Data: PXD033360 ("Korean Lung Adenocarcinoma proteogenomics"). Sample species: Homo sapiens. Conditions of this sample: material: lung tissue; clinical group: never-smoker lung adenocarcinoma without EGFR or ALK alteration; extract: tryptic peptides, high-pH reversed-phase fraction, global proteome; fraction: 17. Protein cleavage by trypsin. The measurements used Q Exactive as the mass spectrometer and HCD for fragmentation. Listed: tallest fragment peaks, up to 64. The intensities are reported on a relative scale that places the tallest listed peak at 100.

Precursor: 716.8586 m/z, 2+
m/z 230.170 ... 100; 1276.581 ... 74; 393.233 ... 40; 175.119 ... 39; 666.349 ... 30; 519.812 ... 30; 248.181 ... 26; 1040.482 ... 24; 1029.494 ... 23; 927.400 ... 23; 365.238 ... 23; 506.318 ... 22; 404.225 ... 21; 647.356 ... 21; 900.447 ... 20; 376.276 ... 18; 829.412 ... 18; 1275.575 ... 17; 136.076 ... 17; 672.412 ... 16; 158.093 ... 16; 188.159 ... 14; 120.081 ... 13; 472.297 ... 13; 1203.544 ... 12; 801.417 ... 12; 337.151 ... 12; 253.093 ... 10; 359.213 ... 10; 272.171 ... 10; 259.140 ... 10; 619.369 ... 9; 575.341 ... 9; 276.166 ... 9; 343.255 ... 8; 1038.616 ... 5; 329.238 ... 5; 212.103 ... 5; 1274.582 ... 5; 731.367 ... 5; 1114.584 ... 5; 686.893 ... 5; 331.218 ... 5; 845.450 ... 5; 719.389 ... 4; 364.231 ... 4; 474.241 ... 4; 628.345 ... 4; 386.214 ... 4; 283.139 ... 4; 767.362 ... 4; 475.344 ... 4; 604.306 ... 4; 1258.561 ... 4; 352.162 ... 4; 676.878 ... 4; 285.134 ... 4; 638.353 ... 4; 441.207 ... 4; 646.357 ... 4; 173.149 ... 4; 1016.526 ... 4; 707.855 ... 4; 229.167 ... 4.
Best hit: (tmt)-YIC(cam)YAEQTR
Match confidence: 99%
Error: +0.5 ppm | Matched intensity: 52% | Bond coverage: 8 of 8 | Protein: 5'-nucleotidase domain-containing protein 3 (NT5DC3, Q86UY8) | Position in protein: 274-282 | Measured neutral mass: 1431.703 Da
Fragment assignments:
| m/z | ion |
|---|---|
| 136.076 | imm. Y |
| 158.093 | y1-17 |
| 175.119 | y1 |
| 230.170 | tag ion |
| 259.140 | y2-17 |
| 276.166 | y2 |
| 365.238 | a1 |
| 386.214 | y3-18 |
| 393.233 | b1 |
| 404.225 | y3 |
| 506.318 | b2 |
| 604.306 | y5 |
| 638.353 | a3 |
| 666.349 | b3 |
| 707.855 | prec-18(2+) |
| 767.362 | y6 |
| 801.417 | a4 |
| 829.412 | b4 |
| 900.447 | b5 |
| 927.400 | y7 |
| 1029.494 | b6 |
| 1040.482 | y8 |